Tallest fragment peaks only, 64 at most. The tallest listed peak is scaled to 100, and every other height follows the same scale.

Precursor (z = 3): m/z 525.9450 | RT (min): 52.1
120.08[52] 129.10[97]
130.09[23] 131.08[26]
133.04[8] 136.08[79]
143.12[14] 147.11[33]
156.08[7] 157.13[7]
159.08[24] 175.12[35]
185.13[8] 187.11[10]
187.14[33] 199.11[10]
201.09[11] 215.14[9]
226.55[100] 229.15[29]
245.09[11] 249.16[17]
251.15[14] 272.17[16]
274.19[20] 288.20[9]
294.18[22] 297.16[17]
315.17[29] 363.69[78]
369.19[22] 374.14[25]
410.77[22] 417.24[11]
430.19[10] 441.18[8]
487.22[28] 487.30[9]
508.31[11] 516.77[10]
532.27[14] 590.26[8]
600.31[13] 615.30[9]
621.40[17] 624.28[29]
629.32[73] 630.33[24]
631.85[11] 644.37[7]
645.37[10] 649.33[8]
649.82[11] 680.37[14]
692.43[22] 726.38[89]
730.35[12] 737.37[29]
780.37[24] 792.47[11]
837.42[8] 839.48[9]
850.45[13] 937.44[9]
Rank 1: LHPM(ox)ELLPPEEVR
Probability correct: 0.99
Molecular formula: C70H114N18O21S
Error: +0.3 ppm
Matched intensity: 35%
Bonds covered: 8 of 12
Taxon: Fervidobacterium changbaicum
Residues the ladder does not order: L1-H2, P3-E5
Identified fragments: y1 175.12, b2 251.15, y2 274.19, y5^2+ 315.17, y6^2+ 363.69, b6^2+ 369.19, internal PM(ox)E 374.14, internal PM(ox)EL 487.22, y4 532.27, internal PM(ox)ELL 600.31, b5 624.28, y5 629.32, y6 726.38, b6 737.37, b7 850.45

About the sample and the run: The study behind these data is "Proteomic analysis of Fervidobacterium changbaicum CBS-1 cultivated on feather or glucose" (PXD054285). Sample: Fervidobacterium changbaicum. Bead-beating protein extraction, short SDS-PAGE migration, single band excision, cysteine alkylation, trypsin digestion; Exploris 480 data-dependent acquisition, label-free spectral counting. Recorded for this sample: strain: CBS-1; genome: CP026721. Protein cleavage by trypsin. The data come from Orbitrap Exploris 480.